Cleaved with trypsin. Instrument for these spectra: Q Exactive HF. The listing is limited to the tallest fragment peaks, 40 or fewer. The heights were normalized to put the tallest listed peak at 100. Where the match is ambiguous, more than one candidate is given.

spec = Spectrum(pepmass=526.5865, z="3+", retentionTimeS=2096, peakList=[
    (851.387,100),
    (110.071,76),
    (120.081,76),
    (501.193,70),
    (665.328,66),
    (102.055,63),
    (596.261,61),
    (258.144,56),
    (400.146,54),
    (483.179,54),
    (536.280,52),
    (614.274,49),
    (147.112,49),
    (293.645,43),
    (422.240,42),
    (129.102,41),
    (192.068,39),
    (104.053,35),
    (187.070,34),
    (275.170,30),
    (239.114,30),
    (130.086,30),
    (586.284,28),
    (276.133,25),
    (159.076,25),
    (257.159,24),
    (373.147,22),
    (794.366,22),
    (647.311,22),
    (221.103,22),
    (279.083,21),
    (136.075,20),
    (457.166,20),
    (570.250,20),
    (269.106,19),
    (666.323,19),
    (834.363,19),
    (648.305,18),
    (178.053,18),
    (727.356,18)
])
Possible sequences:
- MMHTLLGEENFQK, firm
Modified residues: none
Chemical formula: C68H108N18O21S2
Monoisotopic mass: 1576.7378 Da
Share of listed intensity explained: 87%
Cleavages seen: 10 of 12
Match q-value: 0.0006
Residues whose order the peaks leave open: M1-H3
Peak identities:
851.387	y(7)
110.071	imm. H
120.081	imm. F
501.193	b(4)
665.328	y(5)
102.055	imm. E
596.261	b(5)-H2O
258.144	y(2)-NH3
400.146	b(3)
483.179	b(4)-H2O
536.280	y(4)
614.274	b(5)
147.112	y(1)
422.240	y(3)
129.102	y(1)-H2O
104.053	imm. M
187.070	int. GE
275.170	y(2)
239.114	int. HT
130.086	y(1)-NH3
586.284	a(5)
276.133	int. FQ
159.076	int. GE-CO
257.159	y(2)-H2O
794.366	y(6)
647.311	y(5)-H2O
221.103	int. HT-H2O
570.250	b(10)-NH3++
269.106	int. MH
834.363	y(7)-NH3
648.305	y(5)-NH3
727.356	b(6)